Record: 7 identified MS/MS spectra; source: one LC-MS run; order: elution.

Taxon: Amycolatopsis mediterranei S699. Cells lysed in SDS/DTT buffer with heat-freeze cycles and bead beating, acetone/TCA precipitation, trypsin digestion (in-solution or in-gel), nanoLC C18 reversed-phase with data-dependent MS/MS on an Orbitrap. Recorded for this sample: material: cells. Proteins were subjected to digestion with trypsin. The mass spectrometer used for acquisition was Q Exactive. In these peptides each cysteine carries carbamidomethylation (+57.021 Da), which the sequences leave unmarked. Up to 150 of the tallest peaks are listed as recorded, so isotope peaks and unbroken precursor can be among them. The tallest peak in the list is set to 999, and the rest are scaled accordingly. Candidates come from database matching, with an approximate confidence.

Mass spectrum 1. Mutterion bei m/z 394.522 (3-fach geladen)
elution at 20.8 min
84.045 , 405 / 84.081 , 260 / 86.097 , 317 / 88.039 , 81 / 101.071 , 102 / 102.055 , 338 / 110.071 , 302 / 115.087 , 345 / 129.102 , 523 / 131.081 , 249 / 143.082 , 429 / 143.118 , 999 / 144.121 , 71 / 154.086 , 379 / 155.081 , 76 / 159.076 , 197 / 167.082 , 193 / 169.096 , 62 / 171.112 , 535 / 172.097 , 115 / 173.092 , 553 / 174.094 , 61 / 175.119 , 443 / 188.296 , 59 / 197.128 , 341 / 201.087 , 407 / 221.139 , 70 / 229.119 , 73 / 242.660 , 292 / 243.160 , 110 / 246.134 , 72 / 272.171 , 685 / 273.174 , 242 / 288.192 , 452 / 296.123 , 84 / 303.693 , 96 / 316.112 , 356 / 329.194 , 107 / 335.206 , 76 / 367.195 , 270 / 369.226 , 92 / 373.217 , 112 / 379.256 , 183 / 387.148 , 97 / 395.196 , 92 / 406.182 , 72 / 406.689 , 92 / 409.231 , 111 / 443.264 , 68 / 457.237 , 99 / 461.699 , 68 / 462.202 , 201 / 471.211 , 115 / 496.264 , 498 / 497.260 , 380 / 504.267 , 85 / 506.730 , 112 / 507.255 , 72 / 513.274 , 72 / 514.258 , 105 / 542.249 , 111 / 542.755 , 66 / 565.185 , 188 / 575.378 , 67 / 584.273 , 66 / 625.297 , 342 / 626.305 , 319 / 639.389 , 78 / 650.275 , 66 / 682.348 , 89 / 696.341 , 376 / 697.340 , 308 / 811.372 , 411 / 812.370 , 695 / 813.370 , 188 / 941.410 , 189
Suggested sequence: VAAEDAESHPR
Confidence: firm
What each peak is: 143.118 a2+; 272.171 y2+; 171.112 b2+; 496.264 y4+; 175.119 y1+; 811.372 y7+; 84.045 imm E-H2O; 696.341 y6+; 316.112 int AED; 625.297 y5+; 102.055 imm E; 697.340 y6+ 13C; 110.071 imm H; 273.174 y2+ 13C; 462.202 y8-NH3++; 409.231 y3+; 387.148 int AAED; 88.039 imm D; 406.182 y7++; 144.121 a2+ 13C; 461.699 y8-H2O++

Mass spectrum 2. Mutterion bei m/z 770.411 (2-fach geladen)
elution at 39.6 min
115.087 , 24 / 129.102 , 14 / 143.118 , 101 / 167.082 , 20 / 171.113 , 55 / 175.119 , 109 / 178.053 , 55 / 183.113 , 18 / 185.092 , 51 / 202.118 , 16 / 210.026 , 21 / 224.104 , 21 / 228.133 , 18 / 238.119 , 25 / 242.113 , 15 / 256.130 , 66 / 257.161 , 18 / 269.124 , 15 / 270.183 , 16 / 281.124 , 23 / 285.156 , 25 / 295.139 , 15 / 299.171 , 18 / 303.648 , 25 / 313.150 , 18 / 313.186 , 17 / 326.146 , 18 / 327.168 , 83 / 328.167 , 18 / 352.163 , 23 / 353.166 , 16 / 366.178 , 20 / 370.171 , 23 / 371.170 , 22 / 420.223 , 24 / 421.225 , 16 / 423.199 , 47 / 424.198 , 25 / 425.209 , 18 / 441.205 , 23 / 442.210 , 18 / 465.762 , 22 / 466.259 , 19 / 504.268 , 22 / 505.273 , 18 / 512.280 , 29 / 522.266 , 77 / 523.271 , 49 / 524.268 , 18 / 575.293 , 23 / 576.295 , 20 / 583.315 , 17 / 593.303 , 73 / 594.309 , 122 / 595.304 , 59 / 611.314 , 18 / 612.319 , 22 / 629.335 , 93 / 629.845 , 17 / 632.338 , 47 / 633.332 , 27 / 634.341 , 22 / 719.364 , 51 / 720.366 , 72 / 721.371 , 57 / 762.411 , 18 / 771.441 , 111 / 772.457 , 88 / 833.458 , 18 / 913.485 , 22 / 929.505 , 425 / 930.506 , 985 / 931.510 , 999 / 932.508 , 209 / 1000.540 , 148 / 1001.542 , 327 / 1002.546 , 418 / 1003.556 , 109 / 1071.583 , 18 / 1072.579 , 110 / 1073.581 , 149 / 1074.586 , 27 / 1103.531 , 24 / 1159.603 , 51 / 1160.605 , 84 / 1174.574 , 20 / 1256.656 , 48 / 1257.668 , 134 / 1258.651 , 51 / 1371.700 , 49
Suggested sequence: GLGGPSAAPLSGASLER
Confidence: firm
What each peak is: 929.505 y9+; 1000.540 y10+; 175.119 y1+; 143.118 a2+; 522.266 b7-H2O+; 593.303 b8-H2O+; 171.113 b2+; 719.364 y7+; 523.271 b7-H2O+ 13C; 632.338 y6+; 285.156 b4+; 504.268 y4+; 257.161 a4+; 611.314 b8+; 1071.583 y11+; 228.133 b3+

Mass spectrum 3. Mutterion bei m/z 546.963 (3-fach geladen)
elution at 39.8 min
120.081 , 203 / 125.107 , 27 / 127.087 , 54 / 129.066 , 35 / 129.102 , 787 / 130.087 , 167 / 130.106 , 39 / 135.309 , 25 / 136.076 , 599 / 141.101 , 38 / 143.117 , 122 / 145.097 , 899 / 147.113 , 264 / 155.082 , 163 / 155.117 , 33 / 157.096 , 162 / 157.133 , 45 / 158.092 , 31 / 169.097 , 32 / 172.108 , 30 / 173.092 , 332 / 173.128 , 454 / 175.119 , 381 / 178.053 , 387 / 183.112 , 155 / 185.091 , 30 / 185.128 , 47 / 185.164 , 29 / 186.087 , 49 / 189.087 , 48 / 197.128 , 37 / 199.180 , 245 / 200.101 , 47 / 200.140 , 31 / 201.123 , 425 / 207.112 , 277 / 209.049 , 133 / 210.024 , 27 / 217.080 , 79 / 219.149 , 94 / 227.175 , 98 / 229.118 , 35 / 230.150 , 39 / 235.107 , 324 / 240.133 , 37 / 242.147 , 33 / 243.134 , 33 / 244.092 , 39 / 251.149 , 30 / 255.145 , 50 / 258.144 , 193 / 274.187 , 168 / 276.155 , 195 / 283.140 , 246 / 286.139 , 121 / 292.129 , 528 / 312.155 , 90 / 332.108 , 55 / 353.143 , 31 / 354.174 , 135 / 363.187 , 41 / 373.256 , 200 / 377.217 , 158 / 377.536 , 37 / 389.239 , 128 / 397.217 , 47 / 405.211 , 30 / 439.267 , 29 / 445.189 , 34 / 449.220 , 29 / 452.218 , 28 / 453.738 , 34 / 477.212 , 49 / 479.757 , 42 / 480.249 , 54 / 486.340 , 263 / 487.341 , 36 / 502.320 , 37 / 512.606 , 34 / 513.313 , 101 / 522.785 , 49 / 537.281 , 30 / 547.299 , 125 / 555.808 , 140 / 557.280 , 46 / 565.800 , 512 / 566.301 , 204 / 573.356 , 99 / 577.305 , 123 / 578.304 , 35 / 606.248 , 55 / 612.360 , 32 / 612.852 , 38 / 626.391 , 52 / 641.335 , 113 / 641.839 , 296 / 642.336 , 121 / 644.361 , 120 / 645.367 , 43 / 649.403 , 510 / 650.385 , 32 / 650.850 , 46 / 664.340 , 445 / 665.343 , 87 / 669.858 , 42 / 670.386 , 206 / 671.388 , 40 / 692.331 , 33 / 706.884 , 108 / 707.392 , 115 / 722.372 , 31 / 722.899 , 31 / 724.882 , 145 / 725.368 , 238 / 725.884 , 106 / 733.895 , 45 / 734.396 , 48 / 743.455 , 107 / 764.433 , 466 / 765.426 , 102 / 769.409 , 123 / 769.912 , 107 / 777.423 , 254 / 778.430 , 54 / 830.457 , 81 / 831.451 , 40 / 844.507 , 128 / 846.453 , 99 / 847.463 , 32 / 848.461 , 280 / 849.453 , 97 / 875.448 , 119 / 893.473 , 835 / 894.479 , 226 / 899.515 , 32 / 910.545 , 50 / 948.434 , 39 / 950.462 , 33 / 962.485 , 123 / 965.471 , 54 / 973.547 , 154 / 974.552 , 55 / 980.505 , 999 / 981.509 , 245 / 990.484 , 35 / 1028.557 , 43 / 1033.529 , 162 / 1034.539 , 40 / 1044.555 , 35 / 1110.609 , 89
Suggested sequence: TAQDLHETGLALIEK
Confidence: firm
What each peak is: 145.097 a2+; 129.102 y1-H2O+; 173.092 b2+; 147.113 y1+; 283.140 b3-H2O+; 725.368 y13-NH3++; 276.155 y2+; 258.144 y2-H2O+; 130.087 y1-NH3+; 155.082 b2-H2O+; 973.547 y9+; 724.882 y13-H2O++; 555.808 y10++; 389.239 y3+; 844.507 y8+; 769.409 y14++; 743.455 y7+; 769.912 y14++ 13C; 573.356 y5+; 1110.609 y10+; 974.552 y9+ 13C; 477.212 b9++; 734.396 y13++ 13C; 733.895 y13++; 669.858 y12++; 130.106 y1-H2O+ 13C; 502.320 y4+; 242.147 int GLA; 612.360 y11++

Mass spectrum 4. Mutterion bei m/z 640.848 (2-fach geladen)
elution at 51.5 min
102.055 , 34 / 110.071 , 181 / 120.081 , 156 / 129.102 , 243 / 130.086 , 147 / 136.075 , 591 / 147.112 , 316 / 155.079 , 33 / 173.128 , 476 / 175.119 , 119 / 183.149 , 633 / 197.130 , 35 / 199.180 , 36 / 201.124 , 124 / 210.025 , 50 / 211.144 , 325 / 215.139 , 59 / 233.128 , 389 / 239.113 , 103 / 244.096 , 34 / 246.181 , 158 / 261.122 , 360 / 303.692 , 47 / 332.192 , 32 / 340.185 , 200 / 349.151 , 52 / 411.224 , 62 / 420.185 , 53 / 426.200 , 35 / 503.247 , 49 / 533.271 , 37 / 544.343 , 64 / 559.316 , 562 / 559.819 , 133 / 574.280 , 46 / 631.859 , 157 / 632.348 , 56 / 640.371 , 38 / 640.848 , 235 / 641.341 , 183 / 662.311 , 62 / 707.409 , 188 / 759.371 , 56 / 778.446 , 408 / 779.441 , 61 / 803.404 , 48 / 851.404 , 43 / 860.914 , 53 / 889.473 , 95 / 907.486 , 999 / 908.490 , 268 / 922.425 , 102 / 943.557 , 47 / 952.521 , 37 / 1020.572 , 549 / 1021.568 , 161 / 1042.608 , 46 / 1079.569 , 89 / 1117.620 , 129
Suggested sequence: YPIEAYNALVK
Confidence: firm
What each peak is: 907.486 y8+; 183.149 int PI-CO; 136.075 imm Y; 559.316 y10++; 1020.572 y9+; 778.446 y7+; 233.128 a2+; 261.122 b2+; 211.144 int PI; 147.112 y1+; 908.490 y8+ 13C; 129.102 y1-H2O+; 640.848 precursor++; 340.185 int PIE; 707.409 y6+; 1021.568 y9+ 13C; 246.181 y2+; 130.086 y1-NH3+; 559.819 y10++ 13C; 1117.620 y10+; 922.425 b8+; 889.473 y8-H2O+; 544.343 y5+; 411.224 int PIEA; 420.185 int AYNA; 349.151 int AYN; 503.247 b4+; 574.280 b5+; 851.404 b7+; 102.055 imm E

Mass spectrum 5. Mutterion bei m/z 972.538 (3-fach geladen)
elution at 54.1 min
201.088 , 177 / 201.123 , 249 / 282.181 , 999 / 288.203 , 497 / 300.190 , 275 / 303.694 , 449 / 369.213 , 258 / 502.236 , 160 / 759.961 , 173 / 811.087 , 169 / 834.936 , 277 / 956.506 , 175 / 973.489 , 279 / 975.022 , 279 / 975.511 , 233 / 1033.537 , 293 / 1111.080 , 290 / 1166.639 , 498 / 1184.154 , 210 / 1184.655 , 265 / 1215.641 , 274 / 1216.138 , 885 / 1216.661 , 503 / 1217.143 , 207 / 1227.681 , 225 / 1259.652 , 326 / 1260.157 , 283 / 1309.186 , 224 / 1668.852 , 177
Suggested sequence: VTVVSPLGVDAPLPM(+15.99)EKPLPEVLDDLR
Confidence: good
What each peak is: 282.181 b3-H2O+; 1166.639 y10+; 288.203 y2+; 975.022 y17++; 300.190 b3+; 1215.641 y22++; 201.123 b2+; 956.506 y8+

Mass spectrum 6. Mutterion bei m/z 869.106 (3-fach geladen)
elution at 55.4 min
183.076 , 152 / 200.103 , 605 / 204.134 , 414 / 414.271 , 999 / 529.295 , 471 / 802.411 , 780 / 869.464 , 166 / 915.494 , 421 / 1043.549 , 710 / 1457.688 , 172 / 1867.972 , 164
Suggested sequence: AQFTAVSTTIQGNGWGALSWDPIGK
Confidence: good
What each peak is: 414.271 y4+; 802.411 y7+; 1043.549 y10+; 200.103 b2+; 529.295 y5+; 915.494 y8+; 204.134 y2+; 183.076 b2-NH3+

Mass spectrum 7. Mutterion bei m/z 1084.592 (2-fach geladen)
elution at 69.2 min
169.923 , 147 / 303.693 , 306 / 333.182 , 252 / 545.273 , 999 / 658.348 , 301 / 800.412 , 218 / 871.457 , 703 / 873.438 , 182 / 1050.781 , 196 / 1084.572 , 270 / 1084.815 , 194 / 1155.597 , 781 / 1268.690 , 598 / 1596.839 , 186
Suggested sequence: VASGASVSQLIANVAAALPDGTR
Confidence: good
What each peak is: 545.273 y5+; 1155.597 y12+; 871.457 y9+; 1268.690 y13+; 658.348 y6+; 1084.572 precursor++; 333.182 y3+; 800.412 y8+; 1596.839 y16+